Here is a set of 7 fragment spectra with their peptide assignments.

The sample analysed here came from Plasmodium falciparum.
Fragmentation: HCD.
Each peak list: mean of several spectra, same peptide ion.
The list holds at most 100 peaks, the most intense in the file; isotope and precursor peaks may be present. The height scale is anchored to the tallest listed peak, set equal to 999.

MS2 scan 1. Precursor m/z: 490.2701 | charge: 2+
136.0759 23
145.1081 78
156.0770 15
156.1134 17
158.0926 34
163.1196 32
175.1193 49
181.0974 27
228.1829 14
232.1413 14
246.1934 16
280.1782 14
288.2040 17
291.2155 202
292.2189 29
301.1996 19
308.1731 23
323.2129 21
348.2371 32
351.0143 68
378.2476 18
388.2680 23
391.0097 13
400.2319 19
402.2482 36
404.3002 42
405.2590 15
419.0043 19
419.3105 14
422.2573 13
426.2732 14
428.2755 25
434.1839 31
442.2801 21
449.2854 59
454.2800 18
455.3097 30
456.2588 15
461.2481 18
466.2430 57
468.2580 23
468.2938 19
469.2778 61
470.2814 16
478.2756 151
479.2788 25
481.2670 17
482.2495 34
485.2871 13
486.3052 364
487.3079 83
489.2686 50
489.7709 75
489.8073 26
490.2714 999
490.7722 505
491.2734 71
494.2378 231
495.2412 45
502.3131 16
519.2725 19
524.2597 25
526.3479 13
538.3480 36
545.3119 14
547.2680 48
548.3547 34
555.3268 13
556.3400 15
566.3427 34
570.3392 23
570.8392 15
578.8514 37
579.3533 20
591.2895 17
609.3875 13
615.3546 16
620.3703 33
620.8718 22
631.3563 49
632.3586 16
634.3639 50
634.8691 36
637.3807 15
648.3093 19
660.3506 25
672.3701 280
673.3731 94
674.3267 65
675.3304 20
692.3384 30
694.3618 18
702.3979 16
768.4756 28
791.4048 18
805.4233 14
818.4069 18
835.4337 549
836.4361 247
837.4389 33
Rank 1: (itraq4)-YGEPTLR [99%]
Formula: C41[13C]3H70N11[15N]O13
Assigned peaks: Imm-Y at 136.0759 | tag ion at 145.1081 | y1-NH3 at 158.0926 | y1 at 175.1193 | a1 at 280.1782 | y2 at 288.2040 | b1 at 308.1731 | a3 at 466.2430 | y4-H2O at 468.2938 | y4-NH3 at 469.2778 | y4-NH3 isotope at 470.2814 | precursor-H2O 2+ at 481.2670 | y4 at 486.3052 | y4 isotope at 487.3079 | precursor 2+ at 490.2714 | precursor 2+ isotope at 490.7722 | precursor 2+ 2nd isotope at 491.2734 | b3 at 494.2378 | b3 isotope at 495.2412 | b4 at 591.2895 | y6 at 672.3701 | y6 isotope at 673.3731 | b5-H2O at 674.3267 | b5-H2O isotope at 675.3304 | b5 at 692.3384 | b6 at 805.4233

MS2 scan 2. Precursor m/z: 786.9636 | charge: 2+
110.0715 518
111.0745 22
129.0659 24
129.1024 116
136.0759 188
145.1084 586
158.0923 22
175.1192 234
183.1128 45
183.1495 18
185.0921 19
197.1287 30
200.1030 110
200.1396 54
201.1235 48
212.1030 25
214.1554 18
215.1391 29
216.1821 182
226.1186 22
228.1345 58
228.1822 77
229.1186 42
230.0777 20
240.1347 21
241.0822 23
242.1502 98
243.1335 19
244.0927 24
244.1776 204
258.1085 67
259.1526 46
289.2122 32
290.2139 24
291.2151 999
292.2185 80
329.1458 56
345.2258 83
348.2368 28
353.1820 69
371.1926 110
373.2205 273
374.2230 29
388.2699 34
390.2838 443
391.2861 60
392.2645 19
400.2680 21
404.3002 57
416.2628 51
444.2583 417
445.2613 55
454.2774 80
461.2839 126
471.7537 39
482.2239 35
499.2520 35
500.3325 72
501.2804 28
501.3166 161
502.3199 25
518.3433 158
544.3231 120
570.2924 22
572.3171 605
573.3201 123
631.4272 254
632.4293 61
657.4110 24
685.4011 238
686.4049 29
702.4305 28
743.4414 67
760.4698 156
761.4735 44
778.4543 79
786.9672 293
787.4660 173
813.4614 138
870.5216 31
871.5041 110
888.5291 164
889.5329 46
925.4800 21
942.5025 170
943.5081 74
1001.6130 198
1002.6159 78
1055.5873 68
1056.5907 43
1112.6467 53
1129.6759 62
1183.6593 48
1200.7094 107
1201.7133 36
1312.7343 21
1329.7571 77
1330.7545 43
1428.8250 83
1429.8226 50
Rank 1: (itraq4)-VEAQLQELQVK(itraq4) [99%]
Formula: C64[13C]6H121N17[15N]2O21
Assigned peaks: tag ion at 145.1084 | internal-AQ at 200.1030 | internal-QV-CO at 200.1396 | internal-QL-CO at 214.1554 | internal-EL-CO at 215.1391 | a1 at 216.1821 | internal-QV at 228.1345 | internal-QL at 242.1502 | internal-EL at 243.1335 | b1 at 244.1776 | internal-QE at 258.1085 | y1 at 291.2151 | y1 isotope at 292.2185 | internal-EAQ at 329.1458 | a2 at 345.2258 | internal-LQE-H2O at 353.1820 | internal-LQE at 371.1926 | b2 at 373.2205 | b2 isotope at 374.2230 | y2 at 390.2838 | y2 isotope at 391.2861 | a3 at 416.2628 | b3 at 444.2583 | b3 isotope at 445.2613 | internal-QLQE at 499.2520 | y3-H2O at 500.3325 | y3 at 518.3433 | a4 at 544.3231 | b4 at 572.3171 | b4 isotope at 573.3201 | y4 at 631.4272 | y4 isotope at 632.4293 | a5 at 657.4110 | b5 at 685.4011 | b5 isotope at 686.4049 | y5-NH3 at 743.4414 | y5 at 760.4698 | y5 isotope at 761.4735 | precursor-NH3 2+ at 778.4543 | precursor 2+ at 786.9672 | precursor 2+ isotope at 787.4660 | b6 at 813.4614 | y6-H2O at 870.5216 | y6-NH3 at 871.5041 | y6 at 888.5291 | y6 isotope at 889.5329 | b7-NH3 at 925.4800 | b7 at 942.5025 | b7 isotope at 943.5081 | y7 at 1001.6130 | y7 isotope at 1002.6159 | b8 at 1055.5873 | b8 isotope at 1056.5907 | y8-NH3 at 1112.6467 | y8 at 1129.6759 | y9 at 1200.7094 | y9 isotope at 1201.7133 | y10-NH3 at 1312.7343 | y10 at 1329.7571 | y10 isotope at 1330.7545

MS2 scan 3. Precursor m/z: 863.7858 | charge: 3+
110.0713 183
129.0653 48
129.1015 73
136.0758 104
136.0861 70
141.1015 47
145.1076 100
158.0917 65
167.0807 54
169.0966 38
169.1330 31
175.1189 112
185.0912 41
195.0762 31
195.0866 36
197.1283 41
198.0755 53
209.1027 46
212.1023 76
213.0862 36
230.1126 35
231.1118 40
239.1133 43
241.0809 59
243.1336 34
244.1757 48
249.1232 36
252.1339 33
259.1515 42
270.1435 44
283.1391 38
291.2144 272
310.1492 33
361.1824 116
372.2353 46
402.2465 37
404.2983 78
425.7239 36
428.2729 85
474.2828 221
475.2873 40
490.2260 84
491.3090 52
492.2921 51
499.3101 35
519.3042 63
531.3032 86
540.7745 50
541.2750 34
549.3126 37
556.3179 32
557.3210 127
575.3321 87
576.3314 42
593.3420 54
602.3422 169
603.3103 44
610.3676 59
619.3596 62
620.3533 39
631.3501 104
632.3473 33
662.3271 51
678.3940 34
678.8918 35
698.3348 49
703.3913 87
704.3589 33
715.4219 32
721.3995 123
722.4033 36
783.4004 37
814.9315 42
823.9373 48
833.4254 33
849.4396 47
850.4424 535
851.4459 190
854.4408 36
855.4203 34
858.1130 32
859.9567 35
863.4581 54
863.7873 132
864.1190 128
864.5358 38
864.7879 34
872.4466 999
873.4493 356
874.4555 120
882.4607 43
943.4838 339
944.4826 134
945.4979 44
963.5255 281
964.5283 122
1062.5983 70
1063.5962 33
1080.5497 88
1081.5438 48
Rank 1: (itraq4)-VFTTQELVQAFTHAPATLEADR [99%]
Formula: C113[13C]3H181N30[15N]O36
Assigned peaks: Imm-H at 110.0713 | internal-AP-CO at 141.1015 | tag ion at 145.1076 | y1-NH3 at 158.0917 | internal-AP at 169.0966 | y1 at 175.1189 | internal-HA at 209.1027 | internal-TQ-H2O at 212.1023 | internal-TQ at 230.1126 | internal-FT-H2O at 231.1118 | internal-TH at 239.1133 | internal-EL at 243.1336 | b1 at 244.1757 | internal-FT at 249.1232 | internal-PAT-H2O at 252.1339 | internal-PAT at 270.1435 | internal-THA at 310.1492 | y3 at 361.1824 | b3-H2O at 474.2828 | b3-H2O isotope at 475.2873 | y4 at 490.2260 | b3 at 492.2921 | y10 2+ at 540.7745 | y10 2+ isotope at 541.2750 | b4-H2O at 575.3321 | b4-H2O isotope at 576.3314 | b4 at 593.3420 | y5 at 603.3103 | b5-H2O at 703.3913 | y6 at 704.3589 | b5 at 721.3995 | b5 isotope at 722.4033 | b13-H2O 2+ at 814.9315 | b13 2+ at 823.9373 | b6 at 850.4424 | b6 isotope at 851.4459 | y8-H2O at 854.4408 | y8-NH3 at 855.4203 | precursor-NH3 3+ at 858.1130 | precursor 3+ at 863.7873 | precursor 3+ isotope at 864.1190 | y8 at 872.4466 | y8 isotope at 873.4493 | y8 2nd isotope at 874.4555 | y9 at 943.4838 | y9 isotope at 944.4826 | y9 2nd isotope at 945.4979 | b7 at 963.5255 | b7 isotope at 964.5283 | b8 at 1062.5983 | b8 isotope at 1063.5962 | y10 at 1080.5497 | y10 isotope at 1081.5438

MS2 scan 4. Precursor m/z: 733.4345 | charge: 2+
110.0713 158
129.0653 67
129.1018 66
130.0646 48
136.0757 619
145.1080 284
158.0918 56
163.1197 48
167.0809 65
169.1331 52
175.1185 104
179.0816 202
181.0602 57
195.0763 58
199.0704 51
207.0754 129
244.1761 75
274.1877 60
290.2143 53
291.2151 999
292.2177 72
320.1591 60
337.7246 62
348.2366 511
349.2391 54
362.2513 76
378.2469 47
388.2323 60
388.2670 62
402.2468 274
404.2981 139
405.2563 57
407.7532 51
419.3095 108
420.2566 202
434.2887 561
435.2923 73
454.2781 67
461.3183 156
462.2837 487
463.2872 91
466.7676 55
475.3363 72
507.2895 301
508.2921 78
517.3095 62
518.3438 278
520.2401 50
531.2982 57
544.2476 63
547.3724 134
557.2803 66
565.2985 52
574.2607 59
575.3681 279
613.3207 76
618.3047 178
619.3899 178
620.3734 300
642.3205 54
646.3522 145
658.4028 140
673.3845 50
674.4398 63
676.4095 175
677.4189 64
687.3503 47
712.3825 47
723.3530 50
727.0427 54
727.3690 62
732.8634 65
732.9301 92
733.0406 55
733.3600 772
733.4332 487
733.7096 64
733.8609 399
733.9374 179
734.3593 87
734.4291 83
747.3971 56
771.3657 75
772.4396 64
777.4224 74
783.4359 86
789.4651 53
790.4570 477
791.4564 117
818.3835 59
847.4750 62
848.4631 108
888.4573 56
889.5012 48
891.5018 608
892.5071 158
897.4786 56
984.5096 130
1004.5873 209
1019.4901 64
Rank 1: (itraq4)-VAFITGGGTGLGK(itraq4) [99%]
Formula: C61[13C]6H112N16[15N]2O18
Assigned peaks: tag ion at 145.1080 | b1 at 244.1761 | y1-NH3 at 274.1877 | y1 at 291.2151 | y1 isotope at 292.2177 | y2 at 348.2366 | y2 isotope at 349.2391 | a3 at 434.2887 | a3 isotope at 435.2923 | y3 at 461.3183 | b3 at 462.2837 | b3 isotope at 463.2872 | y4 at 518.3438 | a4 at 547.3724 | b4 at 575.3681 | y5 at 619.3899 | b5-H2O at 658.4028 | b5 at 676.4095 | b5 isotope at 677.4189 | precursor 2+ at 733.4332 | precursor 2+ isotope at 733.9374 | precursor 2+ 2nd isotope at 734.4291 | b7 at 790.4570 | b7 isotope at 791.4564 | b8 at 847.4750 | y9 at 891.5018 | y9 isotope at 892.5071 | y10 at 1004.5873

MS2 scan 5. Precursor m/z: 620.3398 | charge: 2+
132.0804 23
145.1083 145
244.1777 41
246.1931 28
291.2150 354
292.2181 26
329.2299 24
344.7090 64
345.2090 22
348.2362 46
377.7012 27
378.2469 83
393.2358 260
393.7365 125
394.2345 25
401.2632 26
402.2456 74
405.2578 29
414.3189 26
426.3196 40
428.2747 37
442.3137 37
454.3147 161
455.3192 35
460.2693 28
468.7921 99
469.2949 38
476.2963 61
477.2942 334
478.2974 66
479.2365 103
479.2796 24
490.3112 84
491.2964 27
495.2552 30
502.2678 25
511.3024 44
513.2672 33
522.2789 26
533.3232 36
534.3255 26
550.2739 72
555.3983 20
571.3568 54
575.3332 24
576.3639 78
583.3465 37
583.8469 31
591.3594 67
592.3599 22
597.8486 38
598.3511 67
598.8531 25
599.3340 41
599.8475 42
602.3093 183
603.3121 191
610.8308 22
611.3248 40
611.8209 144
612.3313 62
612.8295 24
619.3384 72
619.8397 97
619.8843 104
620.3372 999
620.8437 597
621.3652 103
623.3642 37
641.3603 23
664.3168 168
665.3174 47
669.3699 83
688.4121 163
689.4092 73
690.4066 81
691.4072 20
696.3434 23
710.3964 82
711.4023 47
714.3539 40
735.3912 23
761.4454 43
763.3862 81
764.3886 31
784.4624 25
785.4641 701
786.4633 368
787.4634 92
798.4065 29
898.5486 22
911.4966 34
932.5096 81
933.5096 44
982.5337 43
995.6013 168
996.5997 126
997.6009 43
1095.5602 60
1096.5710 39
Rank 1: (itraq4)-YGNANVWK(itraq4) [99%]
Formula: C52[13C]6H86N14[15N]2O14
Assigned peaks: tag ion at 145.1083 | y1 at 291.2150 | y1 isotope at 292.2181 | y2-NH3 at 460.2693 | y2 at 477.2942 | y2 isotope at 478.2974 | b3 at 479.2365 | a4 at 522.2789 | b4 at 550.2739 | y3 at 576.3639 | precursor-NH3 2+ at 611.8209 | precursor-NH3 2+ isotope at 612.3313 | precursor-NH3 2+ 2nd isotope at 612.8295 | precursor 2+ at 620.3372 | precursor 2+ isotope at 620.8437 | b5 at 664.3168 | b5 isotope at 665.3174 | y4 at 690.4066 | y4 isotope at 691.4072 | a6 at 735.3912 | y5 at 761.4454 | b6 at 763.3862 | b6 isotope at 764.3886 | y7 at 932.5096 | y7 isotope at 933.5096

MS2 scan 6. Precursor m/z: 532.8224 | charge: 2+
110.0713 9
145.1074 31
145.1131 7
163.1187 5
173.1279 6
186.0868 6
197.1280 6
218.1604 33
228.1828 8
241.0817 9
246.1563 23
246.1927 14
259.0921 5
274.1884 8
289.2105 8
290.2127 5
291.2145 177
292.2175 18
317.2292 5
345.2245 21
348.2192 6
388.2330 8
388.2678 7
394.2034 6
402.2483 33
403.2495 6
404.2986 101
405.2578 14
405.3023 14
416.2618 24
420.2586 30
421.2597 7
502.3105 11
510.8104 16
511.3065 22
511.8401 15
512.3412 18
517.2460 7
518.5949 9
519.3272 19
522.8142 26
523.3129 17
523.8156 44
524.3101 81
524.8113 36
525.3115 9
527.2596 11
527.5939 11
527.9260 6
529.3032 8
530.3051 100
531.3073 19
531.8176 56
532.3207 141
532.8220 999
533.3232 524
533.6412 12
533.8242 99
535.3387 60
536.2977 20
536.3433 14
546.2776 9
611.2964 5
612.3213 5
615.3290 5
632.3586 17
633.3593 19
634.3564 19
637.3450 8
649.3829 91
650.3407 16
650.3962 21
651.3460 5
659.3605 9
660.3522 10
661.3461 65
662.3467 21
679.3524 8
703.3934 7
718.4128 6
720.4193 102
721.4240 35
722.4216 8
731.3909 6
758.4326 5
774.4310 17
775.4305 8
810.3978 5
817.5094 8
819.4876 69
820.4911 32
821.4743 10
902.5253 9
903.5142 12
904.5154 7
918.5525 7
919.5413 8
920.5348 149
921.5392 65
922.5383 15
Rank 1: (itraq4)-TVANMIK(itraq4) [99%]
Formula: C41[13C]6H85N11[15N]2O12S
Assigned peaks: tag ion at 145.1074 | internal-AN at 186.0868 | a1 at 218.1604 | b1 at 246.1563 | y1-NH3 at 274.1884 | y1 at 291.2145 | y1 isotope at 292.2175 | a2 at 317.2292 | b2 at 345.2245 | a3 at 388.2678 | y2 at 404.2986 | y2 isotope at 405.3023 | b3 at 416.2618 | a4 at 502.3105 | precursor-H2O 2+ at 523.8156 | precursor-NH3 2+ at 524.3101 | precursor-NH3 2+ isotope at 524.8113 | precursor-NH3 2+ 2nd isotope at 525.3115 | b4 at 530.3051 | b4 isotope at 531.3073 | precursor 2+ at 532.8220 | precursor 2+ isotope at 533.3232 | precursor 2+ 2nd isotope at 533.8242 | y3 at 535.3387 | y3 isotope at 536.3433 | y4-NH3 at 632.3586 | a5 at 633.3593 | y4 at 649.3829 | y4 isotope at 650.3962 | b5 at 661.3461 | b5 isotope at 662.3467 | y5-NH3 at 703.3934 | y5 at 720.4193 | y5 isotope at 721.4240 | y5 2nd isotope at 722.4216 | b6 at 774.4310 | b6 isotope at 775.4305 | y6 at 819.4876 | y6 isotope at 820.4911

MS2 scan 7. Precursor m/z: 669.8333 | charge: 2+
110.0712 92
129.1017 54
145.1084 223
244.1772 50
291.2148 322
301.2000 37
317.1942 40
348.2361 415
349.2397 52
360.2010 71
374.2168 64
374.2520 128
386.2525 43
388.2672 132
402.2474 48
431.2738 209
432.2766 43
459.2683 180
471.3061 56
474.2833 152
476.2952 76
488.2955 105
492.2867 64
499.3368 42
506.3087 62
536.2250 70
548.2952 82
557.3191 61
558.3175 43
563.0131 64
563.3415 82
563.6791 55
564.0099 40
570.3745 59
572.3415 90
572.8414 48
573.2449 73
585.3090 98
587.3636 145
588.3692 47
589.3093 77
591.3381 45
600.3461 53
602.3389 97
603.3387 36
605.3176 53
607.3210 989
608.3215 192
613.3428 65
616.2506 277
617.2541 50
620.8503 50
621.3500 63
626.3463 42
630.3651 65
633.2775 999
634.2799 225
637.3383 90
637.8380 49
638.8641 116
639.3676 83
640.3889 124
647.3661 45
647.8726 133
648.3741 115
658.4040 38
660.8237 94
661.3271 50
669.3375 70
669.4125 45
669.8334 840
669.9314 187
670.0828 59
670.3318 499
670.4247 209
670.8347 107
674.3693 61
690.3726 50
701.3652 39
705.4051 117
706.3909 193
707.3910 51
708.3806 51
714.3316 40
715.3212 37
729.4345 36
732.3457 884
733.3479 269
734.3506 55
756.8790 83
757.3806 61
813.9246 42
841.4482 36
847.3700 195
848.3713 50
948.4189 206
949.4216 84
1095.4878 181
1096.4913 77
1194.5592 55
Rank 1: (itraq4)-VFTDVPSNC(cam)R [99%]
Formula: C54[13C]3H91N16[15N]O18S
Assigned peaks: tag ion at 145.1084 | b1 at 244.1772 | b3-H2O at 474.2833 | y4 at 536.2250 | b4-H2O at 589.3093 | b4 at 607.3210 | b4 isotope at 608.3215 | y5-NH3 at 616.2506 | y5-NH3 isotope at 617.2541 | y5 at 633.2775 | y5 isotope at 634.2799 | precursor-H2O 2+ at 660.8237 | precursor-H2O 2+ isotope at 661.3271 | precursor 2+ at 669.8334 | precursor 2+ isotope at 670.3318 | precursor 2+ 2nd isotope at 670.8347 | b5 at 706.3909 | b5 isotope at 707.3910 | y6-H2O at 714.3316 | y6-NH3 at 715.3212 | y6 at 732.3457 | y6 isotope at 733.3479 | y6 2nd isotope at 734.3506 | y7 at 847.3700 | y7 isotope at 848.3713 | y8 at 948.4189 | y8 isotope at 949.4216 | y9 at 1095.4878 | y9 isotope at 1096.4913